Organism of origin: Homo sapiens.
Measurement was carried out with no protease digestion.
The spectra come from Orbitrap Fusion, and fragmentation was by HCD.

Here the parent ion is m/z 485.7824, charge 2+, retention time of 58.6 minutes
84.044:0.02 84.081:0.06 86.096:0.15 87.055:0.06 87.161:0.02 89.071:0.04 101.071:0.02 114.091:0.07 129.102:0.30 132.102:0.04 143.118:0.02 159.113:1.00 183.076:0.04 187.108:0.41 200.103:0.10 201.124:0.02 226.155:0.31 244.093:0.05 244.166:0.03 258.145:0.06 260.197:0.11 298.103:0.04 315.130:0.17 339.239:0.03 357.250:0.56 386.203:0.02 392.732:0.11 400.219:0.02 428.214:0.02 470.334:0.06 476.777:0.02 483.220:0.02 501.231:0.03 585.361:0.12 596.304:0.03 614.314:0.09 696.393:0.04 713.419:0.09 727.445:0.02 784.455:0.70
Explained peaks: 132.102 y1+, 260.197 y2+, 357.250 y3+, 470.334 y4+, 585.361 y5+, 713.419 y6+, 784.455 y7+, 392.732 y7++, 187.108 b2+, 258.145 b3+, 386.203 b4+, 501.231 b5+, 614.314 b6+, 114.091 y1-H2O+, 339.239 y3-H2O+, 696.393 y6-NH3+, 483.220 b5-H2O+, 596.304 b6-H2O+, 159.113 a2+, 476.777 prec-H2O++, 200.103 internal AQ, 226.155 internal PK, 244.093 internal QD, 315.130 internal AQD, 428.214 internal AQDI, 84.044 Imm-Q-NH3, 84.081 Imm-K-NH3, 86.096 Imm-L/I, 101.071 Imm-Q
Proposed peptides:
1. SVAQDIPKL [99%]
PTMs: none
Formula: C43H75N11O14
Calculated monoisotopic mass: 969.5495 Da
Share of listed intensity explained: 88%
Cleavages seen: 7 of 8
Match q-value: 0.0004
From protein: Dual specificity protein phosphatase 3 (DUSP3, P51452)
Location: 43-51
Neutral mass: 969.550 Da